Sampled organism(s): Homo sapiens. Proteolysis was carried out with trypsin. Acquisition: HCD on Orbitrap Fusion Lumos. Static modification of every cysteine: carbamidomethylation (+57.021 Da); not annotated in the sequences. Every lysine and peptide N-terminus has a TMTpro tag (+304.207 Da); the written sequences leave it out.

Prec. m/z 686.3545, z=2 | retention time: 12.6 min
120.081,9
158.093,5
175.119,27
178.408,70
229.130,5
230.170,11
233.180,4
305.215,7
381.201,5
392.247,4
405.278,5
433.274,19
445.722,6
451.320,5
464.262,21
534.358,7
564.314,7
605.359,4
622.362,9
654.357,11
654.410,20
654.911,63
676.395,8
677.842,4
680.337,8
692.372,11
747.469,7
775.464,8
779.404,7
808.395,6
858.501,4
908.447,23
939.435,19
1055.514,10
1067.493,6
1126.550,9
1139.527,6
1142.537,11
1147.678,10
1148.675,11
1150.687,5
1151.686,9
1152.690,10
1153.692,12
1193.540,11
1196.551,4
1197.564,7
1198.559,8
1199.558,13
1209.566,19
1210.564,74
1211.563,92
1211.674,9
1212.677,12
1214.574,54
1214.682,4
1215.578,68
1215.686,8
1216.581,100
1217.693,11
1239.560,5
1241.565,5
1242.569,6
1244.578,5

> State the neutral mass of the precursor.
Using (m/z − 1.00728) × 2, the mass is 1370.694 Da.

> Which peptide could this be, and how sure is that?
* QMQSEFAAR	very strong, 99%

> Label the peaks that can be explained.
y_1 175.12
b_5 908.45
y_4 464.26
b_1 433.27
y_8 939.44
b_3 692.37
b_6 1055.51
F immonium 120.08
b_7 1126.55
y_6 680.34
b_2 564.31
tag ion 305.22
b_4 779.40
y_7 808.40
y_2-NH3 229.13
y_1-NH3 158.09
a_1 405.28
precursor-NH3²⁺ 677.84

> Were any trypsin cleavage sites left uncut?
Missed sites: 0.